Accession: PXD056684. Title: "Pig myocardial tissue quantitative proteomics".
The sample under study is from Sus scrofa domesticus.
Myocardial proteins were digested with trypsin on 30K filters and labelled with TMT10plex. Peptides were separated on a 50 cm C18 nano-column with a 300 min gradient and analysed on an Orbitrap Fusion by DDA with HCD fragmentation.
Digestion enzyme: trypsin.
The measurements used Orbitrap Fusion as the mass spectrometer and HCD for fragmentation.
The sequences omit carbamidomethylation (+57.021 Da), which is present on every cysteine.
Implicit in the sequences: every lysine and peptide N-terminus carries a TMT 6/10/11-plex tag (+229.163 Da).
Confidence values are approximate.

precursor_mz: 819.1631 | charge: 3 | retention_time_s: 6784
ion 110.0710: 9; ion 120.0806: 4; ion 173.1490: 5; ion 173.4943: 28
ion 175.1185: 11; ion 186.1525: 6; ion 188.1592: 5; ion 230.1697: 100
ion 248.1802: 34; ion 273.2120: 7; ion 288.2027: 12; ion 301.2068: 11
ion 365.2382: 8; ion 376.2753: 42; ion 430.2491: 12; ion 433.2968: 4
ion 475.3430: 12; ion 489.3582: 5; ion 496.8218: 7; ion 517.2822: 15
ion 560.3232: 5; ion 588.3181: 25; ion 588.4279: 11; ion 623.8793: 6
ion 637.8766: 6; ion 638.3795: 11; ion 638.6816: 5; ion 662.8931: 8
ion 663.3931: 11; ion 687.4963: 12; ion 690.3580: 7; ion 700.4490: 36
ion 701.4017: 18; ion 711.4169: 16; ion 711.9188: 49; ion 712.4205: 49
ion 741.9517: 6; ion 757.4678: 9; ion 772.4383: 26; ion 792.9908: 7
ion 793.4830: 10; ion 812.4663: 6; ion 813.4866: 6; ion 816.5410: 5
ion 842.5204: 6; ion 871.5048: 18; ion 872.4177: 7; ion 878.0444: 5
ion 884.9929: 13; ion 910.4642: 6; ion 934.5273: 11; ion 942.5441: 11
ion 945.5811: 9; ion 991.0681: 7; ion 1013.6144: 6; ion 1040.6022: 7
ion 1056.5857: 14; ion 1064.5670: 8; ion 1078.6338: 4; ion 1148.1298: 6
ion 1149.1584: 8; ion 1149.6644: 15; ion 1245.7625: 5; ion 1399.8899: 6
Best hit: AESAIAVANPKEEVIVK
ID confidence: 0.99
Other possibilities: nothing close
Elemental formula: C102[13C]12H194N23[15N]3O32
Mass error: +0.3 ppm
Intensity explained: 55%
Backbone bonds with an ion: 15 of 16
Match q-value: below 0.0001
Protein: Reticulon (RTN4, A0A8D1UIZ3)
Location: 317-333
Protein's organism: Sus scrofa
Measured neutral mass: 2454.467 Da
Residues the ladder does not order: P10-K11
Marked peaks:
  230.1697 intact tag
  273.2120 a1
  301.2068 b1
  376.2753 y1
  430.2491 b2
  475.3430 y2
  517.2822 b3
  560.3232 a4
  588.3181 b4
  588.4279 y3
  687.4963 y4
  700.4490 y8 2+
  701.4017 b5
  757.4678 y9 2+
  772.4383 b6
  792.9908 y10 2+
  812.4663 internal-PKEEV
  813.4866 prec-NH3 3+
  816.5410 y5
  842.5204 y11 2+
  871.5048 b7
  878.0444 y12 2+
  884.9929 b13 2+
  934.5273 b14 2+
  942.5441 b8
  945.5811 y6
  991.0681 b15 2+
  1013.6144 y15 2+
  1040.6022 b16 2+
  1056.5857 b9
  1399.8899 y8